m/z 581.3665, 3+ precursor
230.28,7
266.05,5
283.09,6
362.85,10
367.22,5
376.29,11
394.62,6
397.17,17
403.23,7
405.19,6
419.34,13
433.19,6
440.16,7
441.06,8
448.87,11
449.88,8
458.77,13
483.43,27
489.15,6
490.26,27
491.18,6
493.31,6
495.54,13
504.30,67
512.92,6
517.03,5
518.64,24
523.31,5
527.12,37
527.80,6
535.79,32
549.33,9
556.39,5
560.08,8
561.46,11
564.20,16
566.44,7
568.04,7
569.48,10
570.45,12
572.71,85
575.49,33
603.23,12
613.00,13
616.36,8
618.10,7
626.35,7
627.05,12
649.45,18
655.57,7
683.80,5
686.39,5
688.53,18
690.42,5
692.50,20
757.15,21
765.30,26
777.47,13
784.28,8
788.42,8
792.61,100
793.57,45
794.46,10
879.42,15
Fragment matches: y1 376.29; y2 433.19; y3 490.26; y4 603.23; y5 690.42; y6 777.47; y9(2+) 688.53; b1 367.22; b2(2+) 362.85; b3(2+) 419.34; b4(2+) 483.43; b5(2+) 527.12; b6(2+) 570.45; b7(2+) 627.05; b8(2+) 655.57; b9(2+) 683.80; b6-H2O(2+) 561.46; parent-H2O(3+) 575.49; y3 M+1 491.18
Best match: (tmt)-HK(tmt)IQSSLGGK(tmt)
Confidence: 0.99
Modified residues: a TMT 6/10/11-plex tag on the N-terminus, a TMT 6/10/11-plex tag on K2 and a TMT 6/10/11-plex tag on K10 | Molecular formula: C69[13C]12H139N18[15N]3O20 | Calculated mass: 1741.0819 Da | Cleavages seen: 9 of 9 | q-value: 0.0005 | Source protein: Long-chain-fatty-acid--CoA ligase 1 (Acsl1, P18163) | Residues: 419-428 | Species: Rattus norvegicus

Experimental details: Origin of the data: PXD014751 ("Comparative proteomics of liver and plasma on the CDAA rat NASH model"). The sample is from Rattus norvegicus. Recorded for this sample: strain: Han Wistar (RjHan:WI); time: 12 weeks on diet; diet: CDAA and CSAA animals mixed in one TMT plex. For digestion, trypsin was used. The fragmentation method was CID, and the measurements were made on Orbitrap Fusion Lumos. Fragment masses are of low resolution, good to about 0.5 m/z.